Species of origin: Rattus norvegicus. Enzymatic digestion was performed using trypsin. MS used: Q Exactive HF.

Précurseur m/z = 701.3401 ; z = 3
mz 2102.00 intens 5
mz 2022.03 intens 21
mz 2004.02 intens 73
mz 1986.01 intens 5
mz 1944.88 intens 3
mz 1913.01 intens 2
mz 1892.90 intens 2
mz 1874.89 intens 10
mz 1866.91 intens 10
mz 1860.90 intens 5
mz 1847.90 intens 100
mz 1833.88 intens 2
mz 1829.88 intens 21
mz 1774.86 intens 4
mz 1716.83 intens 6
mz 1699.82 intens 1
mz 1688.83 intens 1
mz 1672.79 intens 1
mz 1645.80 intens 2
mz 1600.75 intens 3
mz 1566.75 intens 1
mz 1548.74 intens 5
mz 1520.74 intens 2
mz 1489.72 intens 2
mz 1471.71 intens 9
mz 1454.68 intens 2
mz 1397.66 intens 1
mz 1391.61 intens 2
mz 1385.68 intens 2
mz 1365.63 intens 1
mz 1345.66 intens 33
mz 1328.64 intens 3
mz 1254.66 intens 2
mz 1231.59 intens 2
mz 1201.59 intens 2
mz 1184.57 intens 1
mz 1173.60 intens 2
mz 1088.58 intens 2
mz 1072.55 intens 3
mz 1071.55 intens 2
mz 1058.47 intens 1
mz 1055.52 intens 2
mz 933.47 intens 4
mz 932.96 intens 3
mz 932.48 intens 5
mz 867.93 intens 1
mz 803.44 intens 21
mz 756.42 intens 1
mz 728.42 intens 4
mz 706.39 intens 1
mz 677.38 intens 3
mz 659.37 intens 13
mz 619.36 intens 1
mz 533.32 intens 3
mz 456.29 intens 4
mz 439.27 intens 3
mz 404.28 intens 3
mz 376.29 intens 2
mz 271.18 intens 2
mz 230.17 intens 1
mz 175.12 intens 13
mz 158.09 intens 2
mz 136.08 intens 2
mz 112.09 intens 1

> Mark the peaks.
y1 +R 175.12
y4 +PAL 456.29
y5 +Y 619.36
y6 +S 706.39
y7 +P 803.44
y8 +E 932.48
y9 +R 1088.58
y11 +PC(cam) 1345.66
b1 +(tmtpro)-V 404.28
b2 +E 533.32
y1-17 158.09
y2-17 271.18
y4-17 439.27
y9-17 1071.55
y10-17 1231.59
y11-17 1328.64
y13-98 1471.71
y14-98 1600.75
b4-98 659.37
b5-98 756.42
b7-98 1072.55
b8-98 1201.59
b10-98 1385.68
b11-98 1548.74
b12-98 1645.80
b13-98 1716.83
a1 376.29
precursor 2102.00
imm. R-17 112.09
imm. Y 136.08

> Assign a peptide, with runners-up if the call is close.
1. (tmtpro)-VEGS(ph)PC(cam)REPSYPALR: secure

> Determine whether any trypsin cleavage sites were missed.
Missed sites: 1, after R7.